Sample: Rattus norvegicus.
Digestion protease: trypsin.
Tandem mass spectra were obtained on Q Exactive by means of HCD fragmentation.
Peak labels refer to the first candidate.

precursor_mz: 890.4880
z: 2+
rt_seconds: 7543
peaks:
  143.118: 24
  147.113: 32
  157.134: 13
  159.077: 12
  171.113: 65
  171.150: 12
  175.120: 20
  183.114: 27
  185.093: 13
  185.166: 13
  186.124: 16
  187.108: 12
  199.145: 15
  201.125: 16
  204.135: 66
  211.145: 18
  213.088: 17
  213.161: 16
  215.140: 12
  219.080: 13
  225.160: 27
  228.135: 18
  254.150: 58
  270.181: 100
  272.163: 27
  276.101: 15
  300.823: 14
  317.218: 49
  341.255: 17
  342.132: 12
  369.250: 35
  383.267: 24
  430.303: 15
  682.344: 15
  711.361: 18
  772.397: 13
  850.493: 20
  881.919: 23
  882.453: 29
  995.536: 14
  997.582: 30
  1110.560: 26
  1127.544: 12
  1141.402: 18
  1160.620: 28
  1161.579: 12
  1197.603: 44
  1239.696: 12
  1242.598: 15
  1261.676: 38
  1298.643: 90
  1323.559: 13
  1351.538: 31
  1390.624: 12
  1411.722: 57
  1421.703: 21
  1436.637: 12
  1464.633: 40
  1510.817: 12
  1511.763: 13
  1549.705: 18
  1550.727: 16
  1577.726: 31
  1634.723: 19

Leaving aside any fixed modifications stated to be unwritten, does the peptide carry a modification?
Negative.

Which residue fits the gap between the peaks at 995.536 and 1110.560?
A gap of 115.024 fits aspartate (D), residue mass 115.027.

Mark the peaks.
143.12: a2
147.11: y1
171.11: b2
270.18: b3
341.26: a4
369.25: b4
383.27: internal AVVI
682.34: y6
882.45: y8
995.54: y9
1110.56: y10
1197.60: y11
1298.64: y12
1411.72: y13
1510.82: y14

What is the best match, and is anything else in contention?
VAVVITSDITVDSSFVK - 0.99

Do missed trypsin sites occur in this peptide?
The peptide contains none.

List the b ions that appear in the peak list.
b2, b3 and b4.

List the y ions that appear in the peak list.
y1, y6, y8, y9, y10, y11, y12, y13 and y14.